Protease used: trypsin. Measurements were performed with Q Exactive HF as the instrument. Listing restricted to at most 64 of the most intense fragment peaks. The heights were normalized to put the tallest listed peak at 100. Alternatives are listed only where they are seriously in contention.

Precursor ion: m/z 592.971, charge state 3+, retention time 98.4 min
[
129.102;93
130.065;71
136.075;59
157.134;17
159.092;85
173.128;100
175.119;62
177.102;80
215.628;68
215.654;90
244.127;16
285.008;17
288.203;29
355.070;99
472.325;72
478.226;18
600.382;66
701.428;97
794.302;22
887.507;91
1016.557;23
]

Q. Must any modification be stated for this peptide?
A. Nope.

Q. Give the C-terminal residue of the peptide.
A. Residue: arginine (R).

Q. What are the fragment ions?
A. 175.119 = y1; 288.203 = y2; 472.325 = y4; 600.382 = y5; 701.428 = y6; 887.507 = y7; 1016.557 = y8; 177.102 = a2; 159.092 = imm(W)

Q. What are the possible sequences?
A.
1. GFNTNNLEWTQAILR (prob. 99%)

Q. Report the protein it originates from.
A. Fructose-bisphosphate aldolase (IGS65_008215, A0AAX1K1L9), residues 22 to 36.

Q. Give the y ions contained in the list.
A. y1, y2, y4, y5, y6, y7 and y8.